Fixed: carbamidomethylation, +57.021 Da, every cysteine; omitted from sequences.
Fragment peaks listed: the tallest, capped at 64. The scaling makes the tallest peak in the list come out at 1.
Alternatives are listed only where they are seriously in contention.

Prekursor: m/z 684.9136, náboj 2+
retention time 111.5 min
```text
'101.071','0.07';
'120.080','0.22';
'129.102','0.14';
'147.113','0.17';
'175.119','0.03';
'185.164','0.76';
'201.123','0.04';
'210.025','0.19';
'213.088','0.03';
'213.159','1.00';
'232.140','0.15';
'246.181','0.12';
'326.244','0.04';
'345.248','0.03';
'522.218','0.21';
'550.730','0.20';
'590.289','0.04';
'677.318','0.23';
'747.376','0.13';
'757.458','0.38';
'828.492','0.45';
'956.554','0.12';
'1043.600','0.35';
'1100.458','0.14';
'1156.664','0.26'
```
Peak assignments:
147.113 y1
246.181 y2
345.248 y3
757.458 y7
828.492 y8
956.554 y9
1156.664 y11
213.159 b2
326.244 b3
129.102 y1-H2O
185.164 a2
201.123 int. LS
101.071 immonium Q
Likeliest peptide: LVLSQAGQQVVVK 99%
Formula: C61H109N17O18
Intensity explained: 65%
Source protein: Phosphate-binding protein (PP_5329, Q88C54)
Position in protein: 291-303
Protein's organism: Pseudomonas putida

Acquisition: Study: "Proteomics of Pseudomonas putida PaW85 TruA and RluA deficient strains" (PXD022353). Taxon: Pseudomonas putida KT2440. Conditions of this sample: strain: PaW85 (KT2440 isogenic); material: whole cells; genotype: wild type; medium: M9 glucose + casamino acids; time: mid-log phase. The peptides result from digestion with trypsin. Measured on LTQ Orbitrap XL.